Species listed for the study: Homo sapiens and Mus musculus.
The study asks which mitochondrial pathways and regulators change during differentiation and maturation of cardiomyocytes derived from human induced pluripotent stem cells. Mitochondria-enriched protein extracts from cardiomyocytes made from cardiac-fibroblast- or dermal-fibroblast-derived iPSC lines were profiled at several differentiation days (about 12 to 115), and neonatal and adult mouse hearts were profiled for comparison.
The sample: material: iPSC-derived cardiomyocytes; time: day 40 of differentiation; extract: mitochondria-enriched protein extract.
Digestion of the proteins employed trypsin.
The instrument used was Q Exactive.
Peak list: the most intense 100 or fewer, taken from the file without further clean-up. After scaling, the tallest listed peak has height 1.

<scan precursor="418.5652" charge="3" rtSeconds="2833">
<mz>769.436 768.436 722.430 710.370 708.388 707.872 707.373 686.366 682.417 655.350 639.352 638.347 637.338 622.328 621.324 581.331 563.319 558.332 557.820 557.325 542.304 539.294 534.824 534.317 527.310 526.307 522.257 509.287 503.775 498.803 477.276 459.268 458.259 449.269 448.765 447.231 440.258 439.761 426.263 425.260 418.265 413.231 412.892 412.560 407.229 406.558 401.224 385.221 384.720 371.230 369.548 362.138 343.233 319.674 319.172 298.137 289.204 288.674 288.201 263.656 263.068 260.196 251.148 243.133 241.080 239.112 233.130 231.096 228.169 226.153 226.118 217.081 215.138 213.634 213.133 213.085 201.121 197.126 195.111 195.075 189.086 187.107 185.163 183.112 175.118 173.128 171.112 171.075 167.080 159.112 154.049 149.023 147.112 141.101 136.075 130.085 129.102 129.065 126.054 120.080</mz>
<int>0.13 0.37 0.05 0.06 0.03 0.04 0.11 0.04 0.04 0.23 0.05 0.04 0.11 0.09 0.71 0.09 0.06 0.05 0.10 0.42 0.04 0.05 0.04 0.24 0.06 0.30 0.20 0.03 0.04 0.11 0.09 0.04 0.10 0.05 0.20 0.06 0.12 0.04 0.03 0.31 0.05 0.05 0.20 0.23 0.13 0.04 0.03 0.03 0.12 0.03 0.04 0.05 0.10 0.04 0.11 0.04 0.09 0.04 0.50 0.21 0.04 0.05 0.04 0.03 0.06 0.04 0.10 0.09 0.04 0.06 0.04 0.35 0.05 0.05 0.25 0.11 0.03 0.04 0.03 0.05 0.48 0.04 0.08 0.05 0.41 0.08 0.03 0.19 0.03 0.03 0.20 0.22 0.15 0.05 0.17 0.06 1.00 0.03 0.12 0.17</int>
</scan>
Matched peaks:
y1+ +R: 175.118
y2+ +I: 288.201
y3+ +H: 425.260
y3++: 213.133
y4+ +T: 526.307
y4++: 263.656
y5+ +E: 655.350
y6+ +L: 768.436
y6++: 384.720
y7++ +K: 448.765
y5-H2O+: 637.338
y5-H2O++: 319.172
y7-H2O++: 439.761
y7-NH3++: 440.258
b2-H2O+: 241.080
b5-H2O+: 581.331
b6-H2O+: 710.370
a2+: 231.096
prec-H2O+++: 412.560
internal KLE: 371.230
y3++ isotope: 213.634
y2+ isotope: 289.204
y5-H2O++ isotope: 319.674
y6++ isotope: 385.221
prec-H2O+++ isotope: 412.892
prec-H2O+++ 2nd isotope: 413.231
y3+ isotope: 426.263
y7++ isotope: 449.269
y4+ isotope: 527.310
y5-H2O+ isotope: 638.347
y6+ isotope: 769.436
Best hit: EEVKLETHIR, 0.99
Chemical formula: C54H92N16O18